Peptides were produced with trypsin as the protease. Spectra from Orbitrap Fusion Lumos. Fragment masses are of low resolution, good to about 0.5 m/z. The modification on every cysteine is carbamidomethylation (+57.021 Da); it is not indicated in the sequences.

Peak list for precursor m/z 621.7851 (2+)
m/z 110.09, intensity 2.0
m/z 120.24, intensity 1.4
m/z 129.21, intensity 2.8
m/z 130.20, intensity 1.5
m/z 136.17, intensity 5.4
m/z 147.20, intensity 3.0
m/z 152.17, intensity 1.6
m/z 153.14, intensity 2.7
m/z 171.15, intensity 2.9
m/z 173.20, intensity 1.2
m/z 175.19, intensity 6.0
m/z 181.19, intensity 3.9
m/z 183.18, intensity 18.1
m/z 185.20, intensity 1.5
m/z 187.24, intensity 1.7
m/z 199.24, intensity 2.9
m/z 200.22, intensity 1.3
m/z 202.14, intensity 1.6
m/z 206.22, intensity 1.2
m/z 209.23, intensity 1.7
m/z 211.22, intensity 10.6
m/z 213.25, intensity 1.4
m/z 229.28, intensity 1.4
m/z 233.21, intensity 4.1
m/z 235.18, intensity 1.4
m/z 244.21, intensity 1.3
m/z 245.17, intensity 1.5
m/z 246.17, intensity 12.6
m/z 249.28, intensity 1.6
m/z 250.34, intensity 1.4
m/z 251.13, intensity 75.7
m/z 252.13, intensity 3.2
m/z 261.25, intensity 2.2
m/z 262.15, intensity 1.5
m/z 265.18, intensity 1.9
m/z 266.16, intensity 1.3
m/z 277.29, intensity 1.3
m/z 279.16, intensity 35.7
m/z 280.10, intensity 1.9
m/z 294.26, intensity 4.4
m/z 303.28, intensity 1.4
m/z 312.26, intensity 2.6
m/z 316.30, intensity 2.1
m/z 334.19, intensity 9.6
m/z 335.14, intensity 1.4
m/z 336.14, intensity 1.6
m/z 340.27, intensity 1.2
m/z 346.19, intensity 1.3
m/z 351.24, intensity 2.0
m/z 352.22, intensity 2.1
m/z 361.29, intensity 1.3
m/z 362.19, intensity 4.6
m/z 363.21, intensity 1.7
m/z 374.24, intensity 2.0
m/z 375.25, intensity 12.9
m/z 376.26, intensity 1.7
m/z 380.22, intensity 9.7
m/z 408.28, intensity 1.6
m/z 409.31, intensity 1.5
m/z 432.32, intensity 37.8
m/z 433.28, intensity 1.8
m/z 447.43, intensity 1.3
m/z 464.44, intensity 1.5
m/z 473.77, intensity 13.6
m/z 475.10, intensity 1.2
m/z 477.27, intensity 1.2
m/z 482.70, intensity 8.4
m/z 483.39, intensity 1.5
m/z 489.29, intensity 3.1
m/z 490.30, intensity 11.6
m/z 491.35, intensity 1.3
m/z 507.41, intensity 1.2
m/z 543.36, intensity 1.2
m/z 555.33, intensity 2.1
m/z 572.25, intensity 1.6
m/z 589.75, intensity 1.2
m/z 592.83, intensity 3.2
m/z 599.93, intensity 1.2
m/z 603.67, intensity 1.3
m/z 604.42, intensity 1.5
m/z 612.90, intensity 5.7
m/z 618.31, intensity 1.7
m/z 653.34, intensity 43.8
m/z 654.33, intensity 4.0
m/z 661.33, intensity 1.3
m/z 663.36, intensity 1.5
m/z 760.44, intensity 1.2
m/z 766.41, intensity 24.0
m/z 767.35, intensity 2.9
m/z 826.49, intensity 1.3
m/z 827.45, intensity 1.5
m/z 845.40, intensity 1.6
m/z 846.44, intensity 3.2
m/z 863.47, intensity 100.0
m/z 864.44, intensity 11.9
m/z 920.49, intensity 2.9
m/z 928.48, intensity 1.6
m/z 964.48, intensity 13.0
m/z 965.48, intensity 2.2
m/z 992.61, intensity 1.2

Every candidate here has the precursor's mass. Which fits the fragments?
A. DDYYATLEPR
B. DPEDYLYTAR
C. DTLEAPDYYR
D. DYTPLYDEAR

Option D.

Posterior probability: 0.99
Fragment assignments: 136.17 = imm(Y); 175.19 = y1; 246.17 = y2; 251.13 = a2; 261.25 = b2-H2O; 279.16 = b2; 352.22 = a3; 362.19 = b3-H2O; 375.25 = y3; 376.26 = y3 M+1; 380.22 = b3; 432.32 = y7++; 473.77 = y8-H2O++; 482.70 = y8++; 490.30 = y4; 491.35 = y4 M+1; 555.33 = y9-H2O++; 612.90 = precursor-H2O++; 653.34 = y5; 654.33 = y5 M+1; 766.41 = y6; 767.35 = y6 M+1; 846.44 = y7-NH3; 863.47 = y7; 864.44 = y7 M+1; 964.48 = y8; 965.48 = y8 M+1